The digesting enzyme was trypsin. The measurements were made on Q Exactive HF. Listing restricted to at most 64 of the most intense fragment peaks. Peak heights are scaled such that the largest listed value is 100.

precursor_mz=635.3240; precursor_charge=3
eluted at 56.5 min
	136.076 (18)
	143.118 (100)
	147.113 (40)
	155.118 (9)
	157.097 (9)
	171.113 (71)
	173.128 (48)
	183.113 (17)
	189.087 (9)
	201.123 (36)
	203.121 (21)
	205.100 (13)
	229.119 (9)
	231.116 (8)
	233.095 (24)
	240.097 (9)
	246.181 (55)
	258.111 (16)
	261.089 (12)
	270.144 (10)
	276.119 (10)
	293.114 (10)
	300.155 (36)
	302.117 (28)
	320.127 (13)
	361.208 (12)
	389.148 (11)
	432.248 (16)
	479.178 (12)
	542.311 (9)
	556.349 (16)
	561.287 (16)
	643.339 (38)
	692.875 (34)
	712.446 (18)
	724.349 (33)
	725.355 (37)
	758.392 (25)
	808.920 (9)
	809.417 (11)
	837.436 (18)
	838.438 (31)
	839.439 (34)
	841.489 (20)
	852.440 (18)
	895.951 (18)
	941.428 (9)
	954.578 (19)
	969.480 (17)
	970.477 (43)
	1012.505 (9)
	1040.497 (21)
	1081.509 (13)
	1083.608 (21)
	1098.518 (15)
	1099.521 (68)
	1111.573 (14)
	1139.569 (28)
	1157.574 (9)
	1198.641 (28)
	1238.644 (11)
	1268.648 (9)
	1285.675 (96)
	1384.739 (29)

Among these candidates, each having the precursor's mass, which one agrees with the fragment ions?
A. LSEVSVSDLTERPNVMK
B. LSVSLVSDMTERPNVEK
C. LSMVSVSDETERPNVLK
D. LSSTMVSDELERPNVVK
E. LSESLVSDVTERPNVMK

The answer is D, LSSTMVSDELERPNVVK.

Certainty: fairly confident
Marked peaks: 147.113 y1+, 173.128 y3++, 183.113 b2-H2O+, 189.087 int. ST, 201.123 b2+, 203.121 int. MV-CO, 205.100 int. TM-CO, 231.116 int. MV, 233.095 int. TM, 246.181 y2+, 270.144 b3-H2O+, 276.119 int. SST, 302.117 int. STM-H2O, 320.127 int. STM, 542.311 y9++, 556.349 y5+, 643.339 y11++, 692.875 y12++, 712.446 y6+, 758.392 y13++, 808.920 y14++, 809.417 y14++ M+1, 841.489 y7+, 852.440 y15++, 895.951 y16++, 954.578 y8+, 1083.608 y9+, 1198.641 y10+, 1268.648 y11-NH3+, 1285.675 y11+, 1384.739 y12+